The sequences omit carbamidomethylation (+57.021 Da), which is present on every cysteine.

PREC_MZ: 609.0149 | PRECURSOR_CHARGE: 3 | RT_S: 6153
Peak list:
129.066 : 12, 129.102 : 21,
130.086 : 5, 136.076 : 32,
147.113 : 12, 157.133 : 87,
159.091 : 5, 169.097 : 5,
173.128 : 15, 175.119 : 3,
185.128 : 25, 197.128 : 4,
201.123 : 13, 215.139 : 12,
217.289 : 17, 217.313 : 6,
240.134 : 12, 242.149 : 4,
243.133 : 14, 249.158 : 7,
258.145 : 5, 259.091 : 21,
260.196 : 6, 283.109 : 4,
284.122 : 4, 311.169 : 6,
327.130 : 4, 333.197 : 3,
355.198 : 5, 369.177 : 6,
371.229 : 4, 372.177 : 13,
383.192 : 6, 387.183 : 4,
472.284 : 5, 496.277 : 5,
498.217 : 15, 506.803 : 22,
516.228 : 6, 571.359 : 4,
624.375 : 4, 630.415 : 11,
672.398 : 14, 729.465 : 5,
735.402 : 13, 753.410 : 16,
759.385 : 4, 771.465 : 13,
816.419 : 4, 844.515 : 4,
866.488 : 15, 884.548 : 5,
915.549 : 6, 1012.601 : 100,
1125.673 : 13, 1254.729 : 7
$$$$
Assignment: AIGSIEEIPADVLKEIK - 99%
PTMs: none | Formula: C82H141N19O27 | Monoisotopic mass: 1824.0244 Da | Explained intensity: 66% | Bond coverage: 10 of 16 | Source protein: Proline--tRNA ligase (proS, Q8DSJ9) | Protein positions: 229-245 | Protein's organism: Streptococcus mutans | Measured neutral mass: 1824.023 Da | Order not shown by the fragments: A1-I2, S4-E6, D11-V12, L13-E15
Peak identities: 147.113 y(1) | 260.196 y(2) | 630.415 y(5) | 844.515 y(7) | 915.549 y(8) | 1012.601 y(9) | 506.803 y(9)^2+ | 1125.673 y(10) | 1254.729 y(11) | 185.128 b(2) | 242.149 b(3) | 129.102 y(1)-H2O | 130.086 y(1)-NH3 | 371.229 y(3)-H2O | 311.169 b(4)-H2O | 157.133 a(2) | 169.097 internal-PA | 173.128 internal-SI-CO | 201.123 internal-SI | 215.139 internal-IE-CO | 240.134 internal-KE-H2O | 243.133 internal-IE | 258.145 internal-KE | 259.091 internal-EE | 284.122 internal-PAD | 372.177 internal-IEE | 383.192 internal-PADV | 496.277 internal-PADVL
Another precursor seems to contribute: M[Oxidation]YEFLDKLVTVSLPR, charge 3, m/z 609.66; its peaks: 175.119 y(1) | 472.284 y(4) | 571.359 y(5) | 672.398 y(6) | 884.548 y(8)

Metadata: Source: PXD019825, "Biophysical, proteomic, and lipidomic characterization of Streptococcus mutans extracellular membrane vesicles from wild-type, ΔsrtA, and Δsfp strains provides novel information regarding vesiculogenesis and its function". Taxon: Streptococcus mutans serotype C. Experimental condition: material: cytoplasmic membrane; medium: Terleckyj defined medium; genotype: srtA deletion. Enzyme used for proteolysis: trypsin. These spectra were measured on Q Exactive HF.